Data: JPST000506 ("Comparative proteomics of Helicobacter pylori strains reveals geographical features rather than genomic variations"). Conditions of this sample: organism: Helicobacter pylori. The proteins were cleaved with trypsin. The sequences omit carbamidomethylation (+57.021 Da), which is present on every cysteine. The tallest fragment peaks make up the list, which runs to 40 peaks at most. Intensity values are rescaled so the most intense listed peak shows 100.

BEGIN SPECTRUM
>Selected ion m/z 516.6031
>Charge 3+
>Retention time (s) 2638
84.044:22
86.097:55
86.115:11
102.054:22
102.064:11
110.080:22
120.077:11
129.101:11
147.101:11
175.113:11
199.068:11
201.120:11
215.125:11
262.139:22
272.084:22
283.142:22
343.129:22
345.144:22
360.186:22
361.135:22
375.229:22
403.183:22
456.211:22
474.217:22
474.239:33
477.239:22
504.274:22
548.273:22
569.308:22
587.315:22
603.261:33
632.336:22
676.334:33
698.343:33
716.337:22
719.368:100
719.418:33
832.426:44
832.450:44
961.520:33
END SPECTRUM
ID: IASDSLEISQEIDK 0.99
Modified residues: none | Molecular formula: C65H110N16O27 | Calculated monoisotopic mass: 1546.7726 Da | Mass error: +9.6 ppm | Share of listed intensity explained: 50% | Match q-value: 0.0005 | Neutral mass: 1546.787 Da | Order not fixed by the main ion series: I1-S5, D13-K14
Identified fragments:
y(2)+: 262.14
y(3)+: 375.23
y(4)+: 504.27
y(5)+: 632.34
y(6)+: 719.37
y(6)++: 360.19
y(7)+: 832.45
b(5)+: 474.22
b(6)+: 587.32
b(7)+: 716.34
b(5)-H2O+: 456.21
b(6)-H2O+: 569.31
b(7)-H2O+: 698.34
int(SQE): 345.14
imm(E-H2O): 84.04
imm(L/I): 86.10